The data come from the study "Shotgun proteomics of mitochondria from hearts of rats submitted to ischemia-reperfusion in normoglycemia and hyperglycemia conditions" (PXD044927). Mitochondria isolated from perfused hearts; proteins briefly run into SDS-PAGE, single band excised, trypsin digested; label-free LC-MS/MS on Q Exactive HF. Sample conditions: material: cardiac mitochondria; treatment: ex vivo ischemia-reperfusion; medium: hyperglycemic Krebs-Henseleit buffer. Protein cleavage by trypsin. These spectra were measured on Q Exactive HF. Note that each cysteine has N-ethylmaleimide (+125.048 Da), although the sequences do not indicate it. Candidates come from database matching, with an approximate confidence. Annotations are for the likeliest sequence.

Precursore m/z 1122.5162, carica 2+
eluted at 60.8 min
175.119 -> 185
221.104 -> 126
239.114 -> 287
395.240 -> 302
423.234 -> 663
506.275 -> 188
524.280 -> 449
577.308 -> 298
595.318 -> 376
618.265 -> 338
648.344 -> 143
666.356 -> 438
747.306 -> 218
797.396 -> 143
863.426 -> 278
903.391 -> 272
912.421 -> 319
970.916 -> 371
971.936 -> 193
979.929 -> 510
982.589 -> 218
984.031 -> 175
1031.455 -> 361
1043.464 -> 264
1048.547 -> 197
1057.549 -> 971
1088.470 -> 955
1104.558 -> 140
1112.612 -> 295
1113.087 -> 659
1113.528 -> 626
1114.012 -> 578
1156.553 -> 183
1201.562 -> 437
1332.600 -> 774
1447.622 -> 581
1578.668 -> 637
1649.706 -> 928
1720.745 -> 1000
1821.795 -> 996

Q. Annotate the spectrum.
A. y1 at 175.119, internal HT-H2O at 221.104, internal HT at 239.114, a4 at 395.240, b4 at 423.234, b5-H2O at 506.275, b5 at 524.280, b6-H2O at 577.308, b6 at 595.318, y4 at 618.265, b7-H2O at 648.344, b7 at 666.356, y5 at 747.306, b8 at 797.396, y7 at 903.391, b9 at 912.421, y18-H2O²⁺ at 970.916, y18²⁺ at 979.929, y9 at 1031.455, b10 at 1043.464, y10 at 1088.470, b11 at 1156.553, y11 at 1201.562, y12 at 1332.600, y13 at 1447.622, y14 at 1578.668, y15 at 1649.706, y16 at 1720.745, y17 at 1821.795

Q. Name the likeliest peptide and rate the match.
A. TAIHTAAMDMLGGAGVESQCR
Certainty: 99%
Close rivals: -